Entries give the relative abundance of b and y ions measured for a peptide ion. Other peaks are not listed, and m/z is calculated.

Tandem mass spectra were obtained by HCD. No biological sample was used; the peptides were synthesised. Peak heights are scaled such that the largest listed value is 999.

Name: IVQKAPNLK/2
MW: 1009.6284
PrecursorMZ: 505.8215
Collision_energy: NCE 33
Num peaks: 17
147.113 220 y1
213.160 420 b2
260.197 130 y2
335.716 50 y6 2+
341.218 130 b3
374.240 60 y3
399.745 150 y7 2+
449.279 509 y8 2+
469.313 30 b4
471.293 999 y4
540.350 120 b5
542.330 839 y5
670.425 839 y6
751.446 100 b7
798.483 809 y7
864.530 30 b8
897.552 200 y8

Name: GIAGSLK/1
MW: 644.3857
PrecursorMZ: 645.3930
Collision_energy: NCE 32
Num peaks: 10
147.113 270 y1
171.113 280 b2
242.150 130 b3
260.197 460 y2
299.171 190 b4
347.229 360 y3
386.203 470 b5
404.250 689 y4
475.287 999 y5
499.287 70 b6

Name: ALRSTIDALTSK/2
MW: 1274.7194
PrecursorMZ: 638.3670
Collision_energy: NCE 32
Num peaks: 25
147.113 360 y1
185.128 60 b2
234.145 759 y2
335.193 629 y3
341.230 80 b3
379.214 100 b7 2+
414.732 160 b8 2+
428.262 20 b4
448.277 110 y4
471.274 50 b9 2+
519.314 360 y5
521.798 150 b10 2+
529.309 30 b5
546.306 20 y10 2+
602.848 10 y11 2+
634.341 70 y6
642.393 100 b6
747.425 30 y7
757.420 999 b7
828.457 869 b8
848.472 30 y8
935.504 90 y9
941.541 719 b9
1042.589 390 b10
1129.621 170 b11

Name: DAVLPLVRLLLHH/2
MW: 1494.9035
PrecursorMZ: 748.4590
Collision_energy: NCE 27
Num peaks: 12
156.077 999 y1
286.140 999 b3
293.136 285 y2
399.224 143 b4
549.351 714 y9 2+
605.893 285 y10 2+
670.924 428 b12 2+
690.946 285 y12 2+
1090.698 143 b10
1097.694 856 y9
1203.782 428 b11
1340.841 428 b12

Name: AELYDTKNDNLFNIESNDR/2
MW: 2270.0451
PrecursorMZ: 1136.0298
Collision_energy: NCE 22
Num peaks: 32
175.119 300 y1
201.087 50 b2
314.171 140 b3
477.234 40 b4
491.221 360 y4
592.261 170 b5
620.263 320 y5
693.309 120 b6
733.348 150 y6
789.879 50 y13 2+
821.404 140 b7
840.403 999 y14 2+
847.390 320 y7
897.916 290 y15 2+
935.447 90 b8
979.448 330 y16 2+
994.459 320 y8
1035.990 699 y17 2+
1050.474 340 b9
1107.543 160 y9
1164.517 80 b10
1221.586 380 y10
1277.601 110 b11
1336.613 130 y11
1424.669 100 b12
1450.656 490 y12
1538.712 80 b13
1578.751 90 y13
1651.796 110 b14
1679.798 150 y14
1780.839 120 b15
1794.825 100 y15

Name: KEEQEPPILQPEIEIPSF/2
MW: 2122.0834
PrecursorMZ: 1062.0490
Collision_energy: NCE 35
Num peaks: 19
166.086 40 y1
253.118 310 y2
258.145 20 b2
350.171 999 y3
387.187 20 b3
463.255 70 y4
515.246 40 b4
532.785 40 b9 2+
596.814 30 b10 2+
644.289 210 b5
709.862 20 b12 2+
741.341 70 b6
766.404 20 b13 2+
830.925 10 b14 2+
838.394 10 b7
931.477 20 y8
951.478 220 b8
1064.562 190 b9
1192.621 380 b10

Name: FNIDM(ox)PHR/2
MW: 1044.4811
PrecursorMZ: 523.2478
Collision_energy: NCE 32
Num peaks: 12
175.119 260 y1
262.119 999 b2
312.178 70 y2
375.203 60 b3
392.692 110 y6 2+
409.231 629 y3
449.714 170 y7 2+
490.230 60 b4
556.266 430 y4
671.293 739 y5
784.377 539 y6
898.420 150 y7